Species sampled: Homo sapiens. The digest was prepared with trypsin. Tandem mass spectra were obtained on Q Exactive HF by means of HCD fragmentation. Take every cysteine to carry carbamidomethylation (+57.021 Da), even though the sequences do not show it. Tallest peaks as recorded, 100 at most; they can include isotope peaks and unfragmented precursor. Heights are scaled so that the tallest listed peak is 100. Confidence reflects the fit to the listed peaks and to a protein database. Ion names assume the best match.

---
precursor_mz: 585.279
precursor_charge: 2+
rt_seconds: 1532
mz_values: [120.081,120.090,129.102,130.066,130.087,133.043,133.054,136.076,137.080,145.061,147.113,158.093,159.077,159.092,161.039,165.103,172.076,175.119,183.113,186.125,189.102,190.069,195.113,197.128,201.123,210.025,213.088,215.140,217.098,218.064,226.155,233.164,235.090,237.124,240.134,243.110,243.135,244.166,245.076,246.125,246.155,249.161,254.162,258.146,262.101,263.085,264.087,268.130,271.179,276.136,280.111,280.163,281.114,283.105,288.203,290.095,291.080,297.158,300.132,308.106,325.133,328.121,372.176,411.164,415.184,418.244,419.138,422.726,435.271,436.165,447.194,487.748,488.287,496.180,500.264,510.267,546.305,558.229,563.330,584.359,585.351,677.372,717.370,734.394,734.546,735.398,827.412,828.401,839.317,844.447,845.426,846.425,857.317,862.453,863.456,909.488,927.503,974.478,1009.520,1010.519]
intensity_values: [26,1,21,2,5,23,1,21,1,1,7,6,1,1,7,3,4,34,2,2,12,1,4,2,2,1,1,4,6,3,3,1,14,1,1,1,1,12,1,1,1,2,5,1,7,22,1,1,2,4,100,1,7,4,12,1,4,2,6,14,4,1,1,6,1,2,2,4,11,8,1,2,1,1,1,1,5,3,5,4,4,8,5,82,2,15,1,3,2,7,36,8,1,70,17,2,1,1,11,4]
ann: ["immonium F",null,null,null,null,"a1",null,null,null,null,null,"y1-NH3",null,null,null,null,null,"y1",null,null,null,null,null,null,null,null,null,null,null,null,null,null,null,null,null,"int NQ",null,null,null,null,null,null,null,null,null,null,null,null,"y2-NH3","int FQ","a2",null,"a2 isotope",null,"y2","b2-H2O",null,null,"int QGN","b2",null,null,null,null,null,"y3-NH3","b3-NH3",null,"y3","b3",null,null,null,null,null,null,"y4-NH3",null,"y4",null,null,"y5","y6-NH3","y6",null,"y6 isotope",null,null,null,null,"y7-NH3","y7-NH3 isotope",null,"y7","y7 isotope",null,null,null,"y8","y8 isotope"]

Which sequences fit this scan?
CFQGNQFLR 99%

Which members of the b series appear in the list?
b2 and b3.

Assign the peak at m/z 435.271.
Ion: y3. m/z: 435.271. Corresponds to the last 3 residues (FLR), charge 1+.

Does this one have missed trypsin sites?
None.